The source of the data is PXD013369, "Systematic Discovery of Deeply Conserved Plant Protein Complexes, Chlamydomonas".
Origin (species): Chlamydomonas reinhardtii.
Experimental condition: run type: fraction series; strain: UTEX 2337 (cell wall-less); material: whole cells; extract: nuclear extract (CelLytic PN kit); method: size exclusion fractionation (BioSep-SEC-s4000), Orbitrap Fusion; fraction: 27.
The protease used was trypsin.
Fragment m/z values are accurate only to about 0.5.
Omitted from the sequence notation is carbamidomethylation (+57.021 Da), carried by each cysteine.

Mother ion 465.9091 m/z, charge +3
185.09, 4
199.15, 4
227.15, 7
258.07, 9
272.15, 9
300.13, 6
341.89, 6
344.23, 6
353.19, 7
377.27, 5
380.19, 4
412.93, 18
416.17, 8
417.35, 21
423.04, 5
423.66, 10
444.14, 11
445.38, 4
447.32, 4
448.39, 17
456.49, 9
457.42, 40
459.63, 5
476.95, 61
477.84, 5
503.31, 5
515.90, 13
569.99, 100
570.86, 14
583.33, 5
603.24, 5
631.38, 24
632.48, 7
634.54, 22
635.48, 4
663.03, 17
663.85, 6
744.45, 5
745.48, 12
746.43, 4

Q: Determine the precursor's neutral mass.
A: Subtract 1.00728 from the m/z and multiply the result by 3: 1394.705 Da.

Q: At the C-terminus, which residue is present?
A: Arginine (R)

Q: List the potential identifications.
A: AGEWGAAAVTLHGR
ID confidence: secure

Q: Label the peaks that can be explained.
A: 185.09 [y_3++], 258.07 [b_3], 341.89 [y_6++], 377.27 [y_7++], 412.93 [y_8++], 416.17 [a_4], 423.66 [y_12+++], 444.14 [b_4], 448.39 [y_9++], 457.42 [b_10++], 476.95 [y_10++], 569.99 [y_11++], 583.33 [y_5], 634.54 [y_12++], 663.03 [y_13++]

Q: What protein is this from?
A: tRNA-dihydrouridine(47) synthase [NAD(P)(+)] (CHLRE_04g229948v5, A0A2K3DUZ8), residues 583 to 596.

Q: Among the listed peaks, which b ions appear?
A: b3, b4 and b10.

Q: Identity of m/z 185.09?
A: m/z 185.09 is identified as y_3++, representing the last 3 residues (HGR), charge 2+.